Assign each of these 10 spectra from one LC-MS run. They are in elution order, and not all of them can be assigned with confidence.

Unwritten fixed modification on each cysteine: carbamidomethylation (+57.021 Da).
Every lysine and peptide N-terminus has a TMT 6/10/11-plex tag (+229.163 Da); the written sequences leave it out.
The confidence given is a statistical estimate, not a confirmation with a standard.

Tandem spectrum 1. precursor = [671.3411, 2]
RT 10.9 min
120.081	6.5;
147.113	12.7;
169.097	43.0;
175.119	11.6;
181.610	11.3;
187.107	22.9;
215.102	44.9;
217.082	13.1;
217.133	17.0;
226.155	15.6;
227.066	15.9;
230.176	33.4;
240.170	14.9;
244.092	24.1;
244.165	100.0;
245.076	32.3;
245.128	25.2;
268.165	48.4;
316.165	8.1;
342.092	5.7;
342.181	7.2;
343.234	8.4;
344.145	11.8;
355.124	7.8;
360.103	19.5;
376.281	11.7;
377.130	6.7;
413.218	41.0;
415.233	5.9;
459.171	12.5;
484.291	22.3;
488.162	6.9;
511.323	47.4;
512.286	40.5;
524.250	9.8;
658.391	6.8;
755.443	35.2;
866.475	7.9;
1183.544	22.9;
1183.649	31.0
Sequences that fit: unidentified
Observed mass: 1340.668 Da

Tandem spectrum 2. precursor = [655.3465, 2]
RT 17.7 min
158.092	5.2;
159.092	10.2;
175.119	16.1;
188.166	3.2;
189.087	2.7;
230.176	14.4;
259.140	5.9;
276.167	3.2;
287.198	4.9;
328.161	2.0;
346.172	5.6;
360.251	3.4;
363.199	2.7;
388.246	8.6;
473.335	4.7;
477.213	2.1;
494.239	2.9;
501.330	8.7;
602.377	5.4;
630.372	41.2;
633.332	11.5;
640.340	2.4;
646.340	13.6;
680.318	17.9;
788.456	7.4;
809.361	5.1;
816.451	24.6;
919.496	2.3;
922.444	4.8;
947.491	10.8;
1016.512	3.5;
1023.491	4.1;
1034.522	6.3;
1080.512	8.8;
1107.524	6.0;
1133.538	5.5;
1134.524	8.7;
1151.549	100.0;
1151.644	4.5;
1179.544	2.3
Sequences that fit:
1) GTIEWMSTR: near certain
Precursor error: +6.5 ppm | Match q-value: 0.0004 | Observed mass: 1308.678 Da | Order not shown by the fragments: none
Annotated peaks:
y1-NH3 158.092
immonium W 159.092
y1 175.119
internal ST 189.087
y2-NH3 259.140
y2 276.167
y3-NH3 346.172
y3 363.199
y4-NH3 477.213
y4 494.239
b4 630.372
precursor-H2O++ 646.340
y5 680.318
a5 788.456
y6 809.361
b5 816.451
a6 919.496
y7 922.444
b6 947.491
b7-H2O 1016.512
y8 1023.491
b7 1034.522

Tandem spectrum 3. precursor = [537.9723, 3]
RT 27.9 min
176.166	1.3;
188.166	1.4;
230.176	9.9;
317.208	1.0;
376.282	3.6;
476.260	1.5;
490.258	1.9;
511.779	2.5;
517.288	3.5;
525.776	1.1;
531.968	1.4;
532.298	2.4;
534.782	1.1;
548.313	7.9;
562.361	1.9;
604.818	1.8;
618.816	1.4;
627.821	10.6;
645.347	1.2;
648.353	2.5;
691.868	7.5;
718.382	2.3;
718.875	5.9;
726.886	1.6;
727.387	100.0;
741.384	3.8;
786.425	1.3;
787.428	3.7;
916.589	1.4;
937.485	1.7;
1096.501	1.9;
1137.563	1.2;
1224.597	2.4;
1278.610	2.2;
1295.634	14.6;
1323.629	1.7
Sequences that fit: no reliable match
Observed mass: 1610.895 Da

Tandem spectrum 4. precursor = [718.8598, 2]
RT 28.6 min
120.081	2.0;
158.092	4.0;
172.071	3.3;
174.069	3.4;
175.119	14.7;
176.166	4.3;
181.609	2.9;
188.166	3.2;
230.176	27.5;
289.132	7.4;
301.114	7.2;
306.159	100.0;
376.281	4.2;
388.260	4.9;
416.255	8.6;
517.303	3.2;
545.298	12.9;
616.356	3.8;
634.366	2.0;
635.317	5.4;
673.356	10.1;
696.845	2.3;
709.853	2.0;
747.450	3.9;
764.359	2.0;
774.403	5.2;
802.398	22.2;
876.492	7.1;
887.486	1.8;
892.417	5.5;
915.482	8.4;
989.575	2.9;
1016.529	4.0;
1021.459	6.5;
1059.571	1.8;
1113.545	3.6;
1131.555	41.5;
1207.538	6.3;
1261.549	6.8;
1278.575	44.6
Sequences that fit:
1) WEQELTDMR: near certain
Precursor error: +5.7 ppm | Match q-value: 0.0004 | Observed mass: 1435.705 Da | Order not shown by the fragments: none
Annotated peaks:
y1-NH3 158.092
y1 175.119
y2-NH3 289.132
y2 306.159
a1 388.260
b1 416.255
a2 517.303
b2 545.298
y5 635.317
b3 673.356
precursor-H2O++ 709.853
y6 764.359
a4 774.403
b4 802.398
a5 887.486
y7 892.417
b5 915.482
b6 1016.529
y8 1021.459
b7-H2O 1113.545
b7 1131.555

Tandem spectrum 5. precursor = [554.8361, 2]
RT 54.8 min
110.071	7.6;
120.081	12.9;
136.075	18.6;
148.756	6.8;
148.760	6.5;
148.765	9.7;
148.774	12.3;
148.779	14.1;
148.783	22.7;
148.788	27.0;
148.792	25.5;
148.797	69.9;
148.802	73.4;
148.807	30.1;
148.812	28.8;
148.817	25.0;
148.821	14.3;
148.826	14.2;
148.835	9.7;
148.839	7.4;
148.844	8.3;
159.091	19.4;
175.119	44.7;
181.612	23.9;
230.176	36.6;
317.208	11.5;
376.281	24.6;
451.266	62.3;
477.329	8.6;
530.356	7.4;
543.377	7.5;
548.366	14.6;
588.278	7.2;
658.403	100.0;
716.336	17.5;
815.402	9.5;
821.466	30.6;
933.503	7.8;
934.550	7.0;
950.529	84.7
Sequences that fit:
1) SLLDYIR: very likely
Precursor error: +7.7 ppm | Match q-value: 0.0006 | Observed mass: 1107.658 Da | Order not shown by the fragments: none
Annotated peaks:
immonium Y 136.075
y1 175.119
b1 317.208
y3 451.266
b3 543.377
b4 658.403
b5 821.466
b6 934.550

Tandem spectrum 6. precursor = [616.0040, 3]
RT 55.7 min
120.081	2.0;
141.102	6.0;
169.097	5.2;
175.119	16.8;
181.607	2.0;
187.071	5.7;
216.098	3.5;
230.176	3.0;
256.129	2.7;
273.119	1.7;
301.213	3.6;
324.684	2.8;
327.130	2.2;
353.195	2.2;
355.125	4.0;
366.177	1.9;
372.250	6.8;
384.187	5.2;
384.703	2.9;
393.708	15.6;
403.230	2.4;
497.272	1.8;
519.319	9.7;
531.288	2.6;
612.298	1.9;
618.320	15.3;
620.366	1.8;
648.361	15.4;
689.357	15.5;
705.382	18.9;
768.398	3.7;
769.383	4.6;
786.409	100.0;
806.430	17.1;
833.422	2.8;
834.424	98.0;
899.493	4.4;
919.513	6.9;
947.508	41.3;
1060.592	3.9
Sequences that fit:
1) AAFEGELIPASQIDR: near certain
Precursor error: +3.6 ppm | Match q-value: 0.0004 | Observed mass: 1844.990 Da | Order not shown by the fragments: I13-D14
Annotated peaks:
immonium F 120.081
internal PA-CO 141.102
internal PA 169.097
y1 175.119
internal EG 187.071
internal SQ 216.098
internal PAS 256.129
y2-NH3 273.119
b1 301.213
b2 372.250
internal PASQ 384.187
y7-H2O++ 384.703
y7++ 393.708
y3 403.230
internal PASQI 497.272
b3 519.319
y4 531.288
internal PASQID 612.298
y5 618.320
a4 620.366
b4 648.361
y6 689.357
b5 705.382
y7-H2O 768.398
y7-NH3 769.383
y7 786.409
a6 806.430
b6 834.424
y8 899.493
a7 919.513
b7 947.508
b8 1060.592

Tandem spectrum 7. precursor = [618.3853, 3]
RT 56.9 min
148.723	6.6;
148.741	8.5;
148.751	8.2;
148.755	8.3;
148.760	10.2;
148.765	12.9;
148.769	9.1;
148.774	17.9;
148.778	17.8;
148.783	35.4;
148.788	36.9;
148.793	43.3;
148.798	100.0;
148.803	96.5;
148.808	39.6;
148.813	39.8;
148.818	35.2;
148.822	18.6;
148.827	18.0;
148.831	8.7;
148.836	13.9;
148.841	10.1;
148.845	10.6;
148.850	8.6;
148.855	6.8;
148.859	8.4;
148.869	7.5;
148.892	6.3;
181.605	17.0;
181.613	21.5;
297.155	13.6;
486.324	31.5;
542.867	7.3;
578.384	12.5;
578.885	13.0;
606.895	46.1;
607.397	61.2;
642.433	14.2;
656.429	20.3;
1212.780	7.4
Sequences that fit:
1) KVVADIAGVPAQIN: toss-up
Observed mass: 1852.134 Da
Annotated peaks:
b5++ 486.324
b6++ 542.867
b7++ 578.384
b7++ iso1 578.885
b8++ 606.895
b8++ iso1 607.397
b9++ 656.429
b8 1212.780

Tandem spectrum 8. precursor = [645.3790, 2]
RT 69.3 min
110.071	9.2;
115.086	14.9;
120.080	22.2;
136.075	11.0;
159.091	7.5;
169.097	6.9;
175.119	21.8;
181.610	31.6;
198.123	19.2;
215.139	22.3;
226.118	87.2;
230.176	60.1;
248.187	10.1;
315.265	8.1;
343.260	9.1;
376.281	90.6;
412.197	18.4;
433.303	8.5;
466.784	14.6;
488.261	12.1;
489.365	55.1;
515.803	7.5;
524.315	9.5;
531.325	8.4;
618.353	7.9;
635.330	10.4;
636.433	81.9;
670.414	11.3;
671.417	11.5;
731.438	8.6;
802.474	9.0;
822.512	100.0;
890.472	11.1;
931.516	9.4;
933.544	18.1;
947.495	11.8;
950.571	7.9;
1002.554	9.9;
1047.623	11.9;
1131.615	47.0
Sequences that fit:
1) LSGMLAEAIR: very likely
Precursor error: +4.5 ppm | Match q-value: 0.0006 | Observed mass: 1288.743 Da | Order not shown by the fragments: S2-M4
Annotated peaks:
y1 175.119
a1 315.265
b1 343.260
b4 618.353
b5 731.438
b6 802.474
b7 931.516
y9 947.495
b8 1002.554

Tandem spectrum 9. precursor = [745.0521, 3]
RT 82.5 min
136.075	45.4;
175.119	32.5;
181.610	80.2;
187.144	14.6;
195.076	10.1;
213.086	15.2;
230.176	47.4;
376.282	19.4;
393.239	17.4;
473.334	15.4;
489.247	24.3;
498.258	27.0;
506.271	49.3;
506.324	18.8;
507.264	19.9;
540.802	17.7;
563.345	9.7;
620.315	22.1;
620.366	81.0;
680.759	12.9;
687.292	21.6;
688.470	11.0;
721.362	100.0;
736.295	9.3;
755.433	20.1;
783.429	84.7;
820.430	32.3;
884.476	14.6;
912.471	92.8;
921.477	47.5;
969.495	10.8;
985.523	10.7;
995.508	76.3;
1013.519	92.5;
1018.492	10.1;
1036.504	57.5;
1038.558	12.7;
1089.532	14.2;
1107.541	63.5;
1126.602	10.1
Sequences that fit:
1) YLGGYETIADTVTNPAYR: near certain
Precursor error: +3.5 ppm | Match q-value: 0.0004 | Observed mass: 2232.134 Da | Order not shown by the fragments: P15-Y17
Annotated peaks:
immonium Y 136.075
y1 175.119
b1 393.239
y4-NH3 489.247
y4 506.271
b2 506.324
b3 563.345
y5 620.315
b4 620.366
y6 721.362
a5 755.433
b5 783.429
y7 820.430
a6 884.476
b6 912.471
y8 921.477
a7 985.523
b7-H2O 995.508
b7 1013.519
y9-H2O 1018.492
y9 1036.504
y10-H2O 1089.532
y10 1107.541
b8 1126.602

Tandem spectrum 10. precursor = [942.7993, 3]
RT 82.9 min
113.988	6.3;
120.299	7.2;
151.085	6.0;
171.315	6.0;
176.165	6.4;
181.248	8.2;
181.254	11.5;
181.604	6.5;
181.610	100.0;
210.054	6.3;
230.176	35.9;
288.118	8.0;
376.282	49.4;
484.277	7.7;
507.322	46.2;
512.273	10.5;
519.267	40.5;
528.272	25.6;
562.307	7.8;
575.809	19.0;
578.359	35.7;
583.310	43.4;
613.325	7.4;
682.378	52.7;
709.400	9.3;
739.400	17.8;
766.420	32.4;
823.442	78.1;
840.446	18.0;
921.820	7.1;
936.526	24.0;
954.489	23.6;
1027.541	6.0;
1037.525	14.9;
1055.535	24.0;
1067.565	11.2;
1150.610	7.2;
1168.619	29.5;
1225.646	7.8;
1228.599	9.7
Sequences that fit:
1) N(-nh3)GQAVGTNTIGSSEACMLGGMAMK: toss-up
2) NGQ(-nh3)AVGTNTIGSSEACMLGGMAMK: long shot
Localization is not certain.
Observed mass: 2825.376 Da
Annotated peaks under the best match:
internal SEA 288.118
y1 376.282
a3 484.277
y2 507.322
b3 512.273
y3 578.359
b4 583.310
b5 682.378
y4 709.400
b6 739.400
y5 766.420
y6 823.442
b7 840.446
y7 936.526
b8 954.489
a9 1027.541
b9-H2O 1037.525
b9 1055.535
y8 1067.565
b10-H2O 1150.610
b10 1168.619
b11 1225.646

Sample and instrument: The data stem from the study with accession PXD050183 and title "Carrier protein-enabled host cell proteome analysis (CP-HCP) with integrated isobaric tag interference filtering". The analysed material came from Escherichia coli. The study tests how a high-abundance recombinant protein (BSA) interferes with quantification of E. coli host cell proteins in TMT-multiplexed carrier-proteome experiments. It compares MS2 and MS3 (SPS with real-time search) acquisition methods and introduces an interference detection channel to flag co-isolation and co-fragmentation. Sample conditions: strain: DH5-alpha; material: cell lysate digest; medium: LB broth. Peptides were generated by digestion with trypsin. These are HCD spectra acquired on Orbitrap Fusion.